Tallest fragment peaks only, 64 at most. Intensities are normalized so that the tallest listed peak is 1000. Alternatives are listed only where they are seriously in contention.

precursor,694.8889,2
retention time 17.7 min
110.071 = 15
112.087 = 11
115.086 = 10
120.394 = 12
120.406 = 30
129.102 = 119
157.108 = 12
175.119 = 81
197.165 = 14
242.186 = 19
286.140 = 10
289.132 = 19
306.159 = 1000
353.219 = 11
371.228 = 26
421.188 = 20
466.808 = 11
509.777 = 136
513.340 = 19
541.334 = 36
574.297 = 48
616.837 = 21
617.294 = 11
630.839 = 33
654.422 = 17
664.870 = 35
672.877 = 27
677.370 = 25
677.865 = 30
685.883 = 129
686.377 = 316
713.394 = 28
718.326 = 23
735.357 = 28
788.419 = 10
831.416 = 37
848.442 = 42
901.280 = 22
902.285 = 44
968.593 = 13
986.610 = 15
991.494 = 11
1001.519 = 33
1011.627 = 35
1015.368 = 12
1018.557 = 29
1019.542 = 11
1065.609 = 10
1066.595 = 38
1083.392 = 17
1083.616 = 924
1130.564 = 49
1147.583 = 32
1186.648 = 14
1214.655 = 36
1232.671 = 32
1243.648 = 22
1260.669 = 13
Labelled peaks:
mz,ion
112.087,immonium R-NH3
157.108,y_1-H2O
175.119,y_1
242.186,b_2
289.132,y_2-NH3
306.159,y_2
353.219,b_3-H2O
371.228,b_3
421.188,y_3
509.777,y_9²⁺
513.340,a_5
541.334,b_5
574.297,y_10²⁺
630.839,y_11²⁺
654.422,b_6
685.883,prec-H2O²⁺
686.377,prec-NH3²⁺
718.326,y_6-NH3
735.357,y_6
831.416,y_7-NH3
848.442,y_7
968.593,b_9
1001.519,y_9-NH3
1065.609,b_10-H2O
1066.595,b_10-NH3
1083.616,b_10
1130.564,y_10-NH3
1147.583,y_10
1214.655,b_11
1243.648,y_11-NH3
1260.669,y_11
Leading candidate: KLEGIITGRDMR (99%)
Chemical formula: C58H105N19O18S
Calculated mass: 1387.7606 Da
Precursor error: +1.9 ppm
Share of listed intensity explained: 83%
Cleavages seen: 8 of 11
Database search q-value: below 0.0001
Protein: Inosine-5'-monophosphate dehydrogenase (guaB, B2UQ38)
Protein positions: 128-139
Residues whose order the peaks leave open: G4-I5, T7-R9

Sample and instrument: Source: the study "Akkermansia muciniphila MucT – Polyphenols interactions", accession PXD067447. Sample: Akkermansia muciniphila ATCC BAA-835. The study examines how the gut bacterium Akkermansia muciniphila MucT adapts at the proteome level to dietary proanthocyanidins, with attention to iron acquisition and xenosiderophore uptake. Cultures were grown in basal medium with cranberry PACs, grape skin PACs, urolithin A or a vehicle control, in triplicate, and harvested after 12 and 21 hours. Sample details: strain: MucT (ATCC BAA-835); material: cells; medium: basal medium; treatment: vehicle control; time: 12 h. Digestion protease: trypsin. Fragmentation was carried out by HCD, with Orbitrap Exploris 480 as the instrument.